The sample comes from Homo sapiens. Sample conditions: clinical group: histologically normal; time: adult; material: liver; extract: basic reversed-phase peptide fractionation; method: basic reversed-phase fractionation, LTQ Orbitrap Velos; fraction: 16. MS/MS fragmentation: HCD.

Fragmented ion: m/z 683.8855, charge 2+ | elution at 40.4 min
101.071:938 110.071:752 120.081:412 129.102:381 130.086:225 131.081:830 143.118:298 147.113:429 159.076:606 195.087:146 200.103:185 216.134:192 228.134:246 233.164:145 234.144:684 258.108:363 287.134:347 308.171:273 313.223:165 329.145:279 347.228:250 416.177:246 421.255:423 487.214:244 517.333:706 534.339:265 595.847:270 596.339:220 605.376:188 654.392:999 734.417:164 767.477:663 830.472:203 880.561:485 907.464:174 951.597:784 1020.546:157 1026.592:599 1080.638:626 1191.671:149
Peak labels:
- y1 +K, 147.11
- y2 +S, 234.14
- y3 +L, 347.23
- y5 +GL, 517.33
- y6 +H, 654.39
- y7 +L, 767.48
- y8 +L, 880.56
- y9 +A, 951.60
- y10 +E, 1080.64
- b2 +SA, 159.08
- b3 +Q, 287.13
- b4 +E, 416.18
- b5 +A, 487.21
- b9, 907.46
- b10 +L, 1020.55
- y1-H2O, 129.10
- y1-NH3, 130.09
- y2-H2O, 216.13
- y11-NH3, 1191.67
- y11-H2O^2, 595.85
- y11-NH3^2, 596.34
- a2, 131.08
- int(HG), 195.09
- int(AQ), 200.10
- int(QE), 258.11
- int(LHG), 308.17
- int(AQE), 329.15
- int(LLHG), 421.26
- imm Q, 101.07
- imm H, 110.07
Match: SAQEALLHGLLSK [confident, 99%]
PTMs: none | Molecular formula: C60H103N17O19 | Calculated monoisotopic mass: 1365.7616 Da | Precursor mass error: -3.8 ppm | Matched intensity: 83% | Source protein: Enoyl-CoA hydratase domain-containing protein 3, mitochondrial (ECHDC3, Q96DC8) | Stretches of unproven order: S1-A2